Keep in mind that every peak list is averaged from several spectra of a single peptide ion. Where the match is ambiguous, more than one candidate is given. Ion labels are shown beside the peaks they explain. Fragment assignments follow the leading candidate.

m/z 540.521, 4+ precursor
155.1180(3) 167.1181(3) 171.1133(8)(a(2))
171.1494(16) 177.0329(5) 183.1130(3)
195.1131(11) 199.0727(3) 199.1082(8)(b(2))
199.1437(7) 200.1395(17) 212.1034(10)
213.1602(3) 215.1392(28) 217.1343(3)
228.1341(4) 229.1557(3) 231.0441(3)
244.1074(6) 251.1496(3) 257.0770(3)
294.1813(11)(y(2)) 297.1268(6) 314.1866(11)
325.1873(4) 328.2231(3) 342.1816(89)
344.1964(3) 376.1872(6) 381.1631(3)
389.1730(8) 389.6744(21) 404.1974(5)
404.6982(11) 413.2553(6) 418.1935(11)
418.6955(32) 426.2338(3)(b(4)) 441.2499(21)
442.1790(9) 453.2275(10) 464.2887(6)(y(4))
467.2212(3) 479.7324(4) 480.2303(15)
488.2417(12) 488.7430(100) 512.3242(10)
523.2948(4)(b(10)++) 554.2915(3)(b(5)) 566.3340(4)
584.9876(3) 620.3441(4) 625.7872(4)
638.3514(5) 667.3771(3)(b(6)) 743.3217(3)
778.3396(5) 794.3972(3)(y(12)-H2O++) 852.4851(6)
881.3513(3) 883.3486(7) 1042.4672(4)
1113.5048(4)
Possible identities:
1) TPNIQIIHAGLEC[Glutathione]GLFK (90%)
Elemental formula: C94H151N25O29S2 | Monoisotopic mass: 2158.0551 Da | Matched intensity: 8% | Cleavages seen: 7 of 16 | From protein: Cytosol non-specific dipeptidase (pepD, P15288) | Location: 422-438 | Protein's organism: Escherichia coli

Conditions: The sample was taken from Escherichia coli. Ions fragmented via HCD.